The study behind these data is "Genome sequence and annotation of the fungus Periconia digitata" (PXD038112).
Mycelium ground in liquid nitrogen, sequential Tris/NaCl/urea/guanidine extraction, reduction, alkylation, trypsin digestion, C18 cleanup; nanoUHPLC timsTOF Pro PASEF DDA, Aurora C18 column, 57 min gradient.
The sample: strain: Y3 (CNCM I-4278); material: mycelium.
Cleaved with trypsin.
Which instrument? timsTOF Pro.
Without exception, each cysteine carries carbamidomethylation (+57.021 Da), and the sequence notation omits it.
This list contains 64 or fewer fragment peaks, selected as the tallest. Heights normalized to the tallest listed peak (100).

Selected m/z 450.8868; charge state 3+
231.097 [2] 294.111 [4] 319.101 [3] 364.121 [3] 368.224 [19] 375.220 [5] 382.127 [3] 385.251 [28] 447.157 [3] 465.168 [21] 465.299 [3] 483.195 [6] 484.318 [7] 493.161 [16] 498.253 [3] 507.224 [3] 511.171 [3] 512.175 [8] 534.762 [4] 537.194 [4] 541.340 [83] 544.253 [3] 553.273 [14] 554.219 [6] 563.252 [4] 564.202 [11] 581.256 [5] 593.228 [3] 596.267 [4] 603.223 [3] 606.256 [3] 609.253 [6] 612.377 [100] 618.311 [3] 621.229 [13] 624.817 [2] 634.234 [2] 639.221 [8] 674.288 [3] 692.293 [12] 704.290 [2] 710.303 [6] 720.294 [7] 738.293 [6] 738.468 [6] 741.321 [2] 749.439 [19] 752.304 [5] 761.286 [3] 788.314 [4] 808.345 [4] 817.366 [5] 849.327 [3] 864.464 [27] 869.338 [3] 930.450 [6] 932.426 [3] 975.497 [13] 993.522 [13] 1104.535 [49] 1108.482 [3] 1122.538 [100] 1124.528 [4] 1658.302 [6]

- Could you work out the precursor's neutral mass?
  Evaluating 3 × (m/z − 1.00728) gives 1349.639 Da.

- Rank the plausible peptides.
  1) DLEEDHAGVPLR [very strong]

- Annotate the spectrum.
  612.377 y6+, 1122.538 y10+, 541.340 y5+, 1104.535 y10-H2O+, 385.251 y3+, 864.464 y8+, 749.439 y7+, 368.224 y3-NH3+, 975.497 y9-H2O+, 484.318 y4+, 375.220 y7++, 849.327 b8-H2O+, 511.171 int. EEDH, 618.311 y11++

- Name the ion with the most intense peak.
  m/z 612.377 is labelled y6+, which refers to the last 6 residues (AGVPLR), charge 1+.